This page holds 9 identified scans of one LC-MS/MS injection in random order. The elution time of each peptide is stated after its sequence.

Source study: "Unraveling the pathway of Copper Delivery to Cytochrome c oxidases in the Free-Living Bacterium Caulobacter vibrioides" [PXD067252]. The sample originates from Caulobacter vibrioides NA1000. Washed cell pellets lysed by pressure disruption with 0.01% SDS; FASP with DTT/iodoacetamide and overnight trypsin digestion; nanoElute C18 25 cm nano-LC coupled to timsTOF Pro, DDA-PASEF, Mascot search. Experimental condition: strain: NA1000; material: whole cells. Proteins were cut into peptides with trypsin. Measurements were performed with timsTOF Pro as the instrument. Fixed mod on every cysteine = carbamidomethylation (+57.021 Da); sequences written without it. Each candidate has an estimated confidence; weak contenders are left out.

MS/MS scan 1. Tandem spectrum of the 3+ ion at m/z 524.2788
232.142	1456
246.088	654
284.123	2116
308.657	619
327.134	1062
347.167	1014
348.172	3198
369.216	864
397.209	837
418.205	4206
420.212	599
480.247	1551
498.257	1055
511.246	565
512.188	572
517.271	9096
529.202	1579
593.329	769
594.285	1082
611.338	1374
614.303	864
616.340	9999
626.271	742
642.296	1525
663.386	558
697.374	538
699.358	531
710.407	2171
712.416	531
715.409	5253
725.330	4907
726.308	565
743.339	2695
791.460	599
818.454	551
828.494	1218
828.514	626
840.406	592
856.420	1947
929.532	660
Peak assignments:
616.340  y6
517.271  y5
715.409  y7
725.330  b7-H2O
418.205  y4
743.339  b7
284.123  PDA internal
856.420  b8
529.202  b5
642.296  b6
232.142  y2
611.338  PDAITL internal
828.494  y8
498.257  PDAIT internal
347.167  y3
397.209  PDAI internal
929.532  y9
246.088  b2
512.188  b5-NH3
726.308  b7-NH3
663.386  y13^2
Peptide call: MNPDAITLVVVADGR - 99%
Recorded at 41.6 min

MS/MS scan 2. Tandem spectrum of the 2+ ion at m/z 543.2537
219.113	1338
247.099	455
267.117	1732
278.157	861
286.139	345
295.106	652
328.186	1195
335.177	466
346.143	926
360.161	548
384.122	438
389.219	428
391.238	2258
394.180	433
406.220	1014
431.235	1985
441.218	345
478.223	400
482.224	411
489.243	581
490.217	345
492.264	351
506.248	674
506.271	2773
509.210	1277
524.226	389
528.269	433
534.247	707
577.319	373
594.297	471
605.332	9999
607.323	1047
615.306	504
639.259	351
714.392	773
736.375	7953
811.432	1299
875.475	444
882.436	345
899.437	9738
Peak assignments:
605.332  y5
899.437  y7
736.375  y6
506.271  y4
391.238  y3
509.210  YMVD internal
328.186  VDL internal
346.143  MVD internal
278.157  y2
534.247  prec-H2O^2
489.243  y4-NH3
360.161  DLM internal
394.180  YMV internal
441.218  y7-H2O^2
Peptide call: GEYMVDLMK - 99%
Recorded at 36.2 min

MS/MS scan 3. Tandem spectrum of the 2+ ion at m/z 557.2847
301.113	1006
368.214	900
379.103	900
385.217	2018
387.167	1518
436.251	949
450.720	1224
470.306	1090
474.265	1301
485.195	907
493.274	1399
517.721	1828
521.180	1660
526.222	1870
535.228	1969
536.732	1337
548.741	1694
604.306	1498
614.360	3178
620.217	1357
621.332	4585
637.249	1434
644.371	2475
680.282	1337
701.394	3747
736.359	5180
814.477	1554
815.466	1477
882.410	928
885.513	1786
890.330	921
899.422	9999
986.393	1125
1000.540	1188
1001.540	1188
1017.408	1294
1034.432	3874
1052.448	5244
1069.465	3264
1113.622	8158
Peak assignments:
899.422  y8
736.359  y7
621.332  y6
604.306  y6-NH3
493.274  y5
301.113  DQG internal
436.251  y4
Peptide call: TLYDQGFAAK - 99%
Probable second peptide in the scan: INAISPVAATR, charge 2, m/z 556.83; its peaks: y6 614.360, y7 701.394, y8 814.477, y9 885.513
Recorded at 27.8 min

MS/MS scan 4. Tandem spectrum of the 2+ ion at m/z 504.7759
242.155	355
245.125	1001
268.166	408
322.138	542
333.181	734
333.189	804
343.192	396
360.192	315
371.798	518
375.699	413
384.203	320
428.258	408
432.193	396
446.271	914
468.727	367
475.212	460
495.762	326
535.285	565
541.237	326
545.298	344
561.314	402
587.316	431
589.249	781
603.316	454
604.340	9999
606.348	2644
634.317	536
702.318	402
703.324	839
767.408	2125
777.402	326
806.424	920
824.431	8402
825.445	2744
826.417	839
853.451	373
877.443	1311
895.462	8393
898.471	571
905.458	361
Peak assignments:
604.340  y6
824.431  y8
895.462  y9
767.408  y7
877.443  y9-H2O
245.125  y2-NH3
806.424  y8-H2O
446.271  y4
333.189  y3
322.138  GYT internal
587.316  y6-NH3
375.699  y7-NH3^2
428.258  y4-H2O
495.762  prec-H2O^2
384.203  y7^2
Peptide call: IAGYTGLASR - 99%
Recorded at 25.4 min

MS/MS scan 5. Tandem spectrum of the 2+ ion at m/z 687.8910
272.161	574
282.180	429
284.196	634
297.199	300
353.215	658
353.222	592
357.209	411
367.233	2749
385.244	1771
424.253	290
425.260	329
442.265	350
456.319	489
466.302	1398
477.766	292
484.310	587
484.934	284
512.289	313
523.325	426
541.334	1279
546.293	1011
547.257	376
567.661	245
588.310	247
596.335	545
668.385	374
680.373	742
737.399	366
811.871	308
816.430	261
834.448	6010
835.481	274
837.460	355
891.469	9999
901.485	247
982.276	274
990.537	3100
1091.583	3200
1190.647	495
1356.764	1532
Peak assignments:
891.469  y9
834.448  y8
1091.583  y11
990.537  y10
367.233  b4-H2O
385.244  b4
466.302  b5-H2O
541.334  b6
546.293  y11^2
680.373  y6
284.196  b3
484.310  b5
272.161  AVT internal
1190.647  y12
456.319  a5
523.325  b6-H2O
737.399  y7
816.430  y8-H2O
Peptide call: IAVTVGPGSFTGLR - 99%
Recorded at 38.6 min

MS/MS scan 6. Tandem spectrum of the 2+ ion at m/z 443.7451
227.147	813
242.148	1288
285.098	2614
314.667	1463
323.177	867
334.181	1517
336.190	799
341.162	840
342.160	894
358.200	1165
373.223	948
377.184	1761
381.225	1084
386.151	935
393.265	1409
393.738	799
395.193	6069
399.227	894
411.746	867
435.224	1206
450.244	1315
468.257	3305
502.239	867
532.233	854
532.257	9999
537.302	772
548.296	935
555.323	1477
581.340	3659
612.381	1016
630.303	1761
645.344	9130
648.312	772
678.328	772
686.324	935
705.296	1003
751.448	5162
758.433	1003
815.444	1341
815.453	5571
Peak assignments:
532.257  y4
645.344  y5
395.193  y3
751.448  y7-CH4SO
581.340  y5-CH4SO
468.257  y4-CH4SO
377.184  y3-H2O
815.444  y7
242.148  b3
435.224  prec-NH3^2
758.433  y6
386.151  HM(ox)T internal
399.227  y7-H2O^2
323.177  y5^2
411.746  prec-CH4SO^2
Peptide call: AGLLHM(ox)TK - 99%
Recorded at 15.7 min

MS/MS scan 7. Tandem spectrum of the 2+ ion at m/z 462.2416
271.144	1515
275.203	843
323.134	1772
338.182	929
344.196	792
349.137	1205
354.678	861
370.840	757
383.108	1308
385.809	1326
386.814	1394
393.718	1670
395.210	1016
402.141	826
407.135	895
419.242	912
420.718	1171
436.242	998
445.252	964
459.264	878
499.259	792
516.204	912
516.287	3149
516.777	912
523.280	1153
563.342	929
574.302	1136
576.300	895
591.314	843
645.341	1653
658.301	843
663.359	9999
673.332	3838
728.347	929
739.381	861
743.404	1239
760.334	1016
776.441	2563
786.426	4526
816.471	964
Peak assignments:
663.359  y6
516.287  y5
776.441  y7
459.264  y4
344.196  b3-CH4SO
499.259  y5-NH3
Peptide call: M(ox)IFGNGLR - 99%
Recorded at 28.7 min

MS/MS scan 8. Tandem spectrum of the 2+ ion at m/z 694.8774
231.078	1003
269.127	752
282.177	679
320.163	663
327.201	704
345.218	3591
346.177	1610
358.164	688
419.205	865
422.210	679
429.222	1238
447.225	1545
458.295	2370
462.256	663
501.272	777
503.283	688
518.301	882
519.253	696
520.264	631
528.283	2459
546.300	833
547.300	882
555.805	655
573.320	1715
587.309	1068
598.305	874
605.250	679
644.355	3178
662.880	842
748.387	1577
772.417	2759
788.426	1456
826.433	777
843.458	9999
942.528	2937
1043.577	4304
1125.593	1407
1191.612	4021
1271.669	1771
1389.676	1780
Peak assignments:
843.458  y8
1043.577  y10
345.218  y3
644.355  y6
942.528  y9
772.417  y7
528.283  b5-H2O
458.295  y4
1271.669  y12-H2O
573.320  y5
346.177  b3
447.225  b4
429.222  b4-H2O
518.301  a5
546.300  b5
826.433  y8-NH3
327.201  y3-H2O
Peptide call: VVM(ox)TVAQADLPTK - 99%
Recorded at 27.8 min

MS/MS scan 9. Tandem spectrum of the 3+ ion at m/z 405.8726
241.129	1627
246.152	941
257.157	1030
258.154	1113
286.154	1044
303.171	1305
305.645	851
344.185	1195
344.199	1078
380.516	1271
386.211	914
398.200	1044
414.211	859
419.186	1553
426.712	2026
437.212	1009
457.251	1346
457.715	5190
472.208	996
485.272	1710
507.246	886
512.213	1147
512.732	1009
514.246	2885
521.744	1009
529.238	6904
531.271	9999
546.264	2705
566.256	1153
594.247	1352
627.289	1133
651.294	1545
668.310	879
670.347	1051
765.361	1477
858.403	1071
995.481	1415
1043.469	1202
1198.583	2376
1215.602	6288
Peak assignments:
531.271  y4
529.238  b4
1215.602  prec
514.246  y4-NH3
765.361  b6-NH3
344.185  y5^2
512.213  b4-NH3
258.154  a2
670.347  y5-NH3
286.154  b2
257.157  y2-NH3
512.732  b8-NH3^2
521.744  y8-NH3^2
386.211  a3
668.310  b5-NH3
414.211  b3
Peptide call: REQDRPCVR - 99%
Recorded at 11.3 min